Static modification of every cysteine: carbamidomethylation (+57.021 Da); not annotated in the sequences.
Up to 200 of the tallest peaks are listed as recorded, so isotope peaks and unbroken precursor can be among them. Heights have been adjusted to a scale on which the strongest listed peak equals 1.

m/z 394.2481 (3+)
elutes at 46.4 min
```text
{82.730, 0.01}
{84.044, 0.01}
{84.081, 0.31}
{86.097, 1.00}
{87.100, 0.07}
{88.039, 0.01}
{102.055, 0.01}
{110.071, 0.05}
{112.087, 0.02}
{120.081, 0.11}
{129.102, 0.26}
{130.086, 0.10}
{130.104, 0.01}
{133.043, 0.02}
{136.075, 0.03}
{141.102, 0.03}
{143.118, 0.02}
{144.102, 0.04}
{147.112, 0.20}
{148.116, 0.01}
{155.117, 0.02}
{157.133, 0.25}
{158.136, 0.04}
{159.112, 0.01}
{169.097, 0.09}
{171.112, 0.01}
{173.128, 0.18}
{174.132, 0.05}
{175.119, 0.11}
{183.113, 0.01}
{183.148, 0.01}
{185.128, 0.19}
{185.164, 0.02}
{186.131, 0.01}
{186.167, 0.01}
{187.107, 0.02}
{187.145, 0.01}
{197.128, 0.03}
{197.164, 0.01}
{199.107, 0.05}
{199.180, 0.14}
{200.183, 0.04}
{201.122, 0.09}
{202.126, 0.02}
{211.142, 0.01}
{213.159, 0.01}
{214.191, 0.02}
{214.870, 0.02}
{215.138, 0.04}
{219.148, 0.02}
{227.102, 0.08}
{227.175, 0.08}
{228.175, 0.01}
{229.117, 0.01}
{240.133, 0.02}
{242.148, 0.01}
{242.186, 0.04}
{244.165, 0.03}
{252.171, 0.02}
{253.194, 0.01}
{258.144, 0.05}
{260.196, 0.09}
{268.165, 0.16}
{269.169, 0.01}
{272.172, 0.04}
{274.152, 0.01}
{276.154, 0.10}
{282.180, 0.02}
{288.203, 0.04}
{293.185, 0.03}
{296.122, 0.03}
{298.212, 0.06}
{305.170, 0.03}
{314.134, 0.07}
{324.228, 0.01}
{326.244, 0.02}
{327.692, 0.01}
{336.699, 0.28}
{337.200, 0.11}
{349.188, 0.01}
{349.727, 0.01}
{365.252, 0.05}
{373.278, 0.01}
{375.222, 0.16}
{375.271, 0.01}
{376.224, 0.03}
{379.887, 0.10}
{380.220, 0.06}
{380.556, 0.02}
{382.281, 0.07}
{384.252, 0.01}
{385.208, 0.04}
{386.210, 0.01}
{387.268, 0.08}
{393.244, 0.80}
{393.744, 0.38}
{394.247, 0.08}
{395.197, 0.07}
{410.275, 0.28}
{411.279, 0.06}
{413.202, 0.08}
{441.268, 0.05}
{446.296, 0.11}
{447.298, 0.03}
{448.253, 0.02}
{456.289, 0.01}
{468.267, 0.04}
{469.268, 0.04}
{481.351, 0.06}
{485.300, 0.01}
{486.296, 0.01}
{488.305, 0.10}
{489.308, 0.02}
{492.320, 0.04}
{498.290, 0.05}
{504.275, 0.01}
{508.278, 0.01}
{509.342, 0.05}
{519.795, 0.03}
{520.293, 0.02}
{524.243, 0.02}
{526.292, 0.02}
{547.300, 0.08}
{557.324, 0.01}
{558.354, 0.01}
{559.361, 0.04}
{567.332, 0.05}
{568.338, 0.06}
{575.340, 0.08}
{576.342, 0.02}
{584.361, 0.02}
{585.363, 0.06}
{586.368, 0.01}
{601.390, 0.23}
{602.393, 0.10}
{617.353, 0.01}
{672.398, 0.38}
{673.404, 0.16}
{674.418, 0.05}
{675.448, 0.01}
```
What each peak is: 147.112 is y1 +K | 260.196 is y2 +L | 446.296 is y4 +SV | 575.340 is y5 +E | 336.699 is y6(2+) +P | 242.186 is b2 +KL | 410.275 is b4 +PA | 509.342 is b5 +V | 129.102 is y1-H2O | 130.086 is y1-NH3 | 215.138 is y4-NH3(2+) | 557.324 is y5-H2O | 327.692 is y6-H2O(2+) | 197.128 is b4-NH3(2+) | 492.320 is b5-NH3 | 214.191 is a2 | 382.281 is a4 | 481.351 is a5 | 394.247 is p(3+) | 268.165 is int PAV | 282.180 is int LPA | 296.122 is int PES-H2O | 314.134 is int PES | 413.202 is int VPES | 84.044 is imm. E-H2O | 84.081 is imm. K-NH3 | 86.097 is imm. L/I | 102.055 is imm. E | 87.100 is imm. L/I iso1 | 130.104 is y1-H2O iso1 | 148.116 is y1 iso1 | 269.169 is int PAV iso1 | 337.200 is y6(2+) iso1 | 411.279 is b4 iso1 | 447.298 is y4 iso1 | 576.342 is y5 iso1
Peptide matches:
* KLPAVPESVLK (99%)
Modifications: none | Chemical formula: C55H97N13O15 | Monoisotopic mass: 1179.7227 Da | Mass error: -0.2 ppm | Backbone bonds with an ion: 7 of 10 | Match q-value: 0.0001 | Protein's organism: Nasonia vitripennis

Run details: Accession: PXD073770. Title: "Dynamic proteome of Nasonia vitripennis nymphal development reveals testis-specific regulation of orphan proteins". Sample source (organism): Nasonia vitripennis. The proteins had been digested by trypsin. Measured on Q Exactive HF.